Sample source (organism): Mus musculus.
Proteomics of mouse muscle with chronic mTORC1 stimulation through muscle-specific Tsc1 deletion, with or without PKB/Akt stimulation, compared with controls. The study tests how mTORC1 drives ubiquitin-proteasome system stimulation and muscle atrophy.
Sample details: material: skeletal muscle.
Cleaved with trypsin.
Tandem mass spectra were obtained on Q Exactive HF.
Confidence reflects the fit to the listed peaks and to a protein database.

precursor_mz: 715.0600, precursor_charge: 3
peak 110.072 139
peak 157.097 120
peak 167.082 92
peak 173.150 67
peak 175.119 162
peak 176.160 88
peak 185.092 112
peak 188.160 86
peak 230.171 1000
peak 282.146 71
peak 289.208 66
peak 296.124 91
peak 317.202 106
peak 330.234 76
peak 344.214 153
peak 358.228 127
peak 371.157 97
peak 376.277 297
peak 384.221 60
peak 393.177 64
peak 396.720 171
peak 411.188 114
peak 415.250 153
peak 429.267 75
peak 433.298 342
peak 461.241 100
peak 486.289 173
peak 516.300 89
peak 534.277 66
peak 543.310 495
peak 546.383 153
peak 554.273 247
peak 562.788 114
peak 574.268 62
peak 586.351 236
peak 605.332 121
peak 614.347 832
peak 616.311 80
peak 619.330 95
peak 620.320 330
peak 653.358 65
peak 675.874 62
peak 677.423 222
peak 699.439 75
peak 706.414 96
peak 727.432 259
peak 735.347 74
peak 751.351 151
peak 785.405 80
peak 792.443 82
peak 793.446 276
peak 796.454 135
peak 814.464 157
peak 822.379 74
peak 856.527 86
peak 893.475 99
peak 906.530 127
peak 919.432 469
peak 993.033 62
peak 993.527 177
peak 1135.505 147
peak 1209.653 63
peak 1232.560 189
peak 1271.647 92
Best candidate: [TMT6plex]-QASHREEGILSC[Carbamidomethyl]IGK[TMT6plex] - probable, 90%
Cleavages seen: 12 of 14 | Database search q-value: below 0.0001 | Source protein: Titin (Ttn, A2ASS6) | Organism: Mus musculus | Order not fixed by the main ion series: R5-E7
What each peak is: y1 at 376.277 | y2 at 433.298 | y3 at 546.383 | y4 at 706.414 | y5 at 793.446 | y6 at 906.530 | y14++ at 893.475 | b1 at 358.228 | b2 at 429.267 | b3 at 516.300 | b4 at 653.358 | b7++ at 534.277 | b8++ at 562.788 | b9++ at 619.330 | b10++ at 675.874 | b5-NH3++ at 396.720 | b6-NH3++ at 461.241 | b8-NH3++ at 554.273 | a1 at 330.234 | imm. H at 110.072 | whole tag at 230.171
Further peaks fit a co-eluting peptide: [TMT6plex]-NAAGAISPPSEPSDAITC[Carbamidomethyl]R, charge 3, m/z 715.03; its peaks: y1 at 175.119 | b2 at 415.250 | b3 at 486.289 | b4 at 543.310 | b5 at 614.347 | y5 at 620.320 | b6 at 727.432 | y6 at 735.347 | b7 at 814.464 | y7 at 822.379 | y8 at 919.432 | y10 at 1135.505 | y11 at 1232.560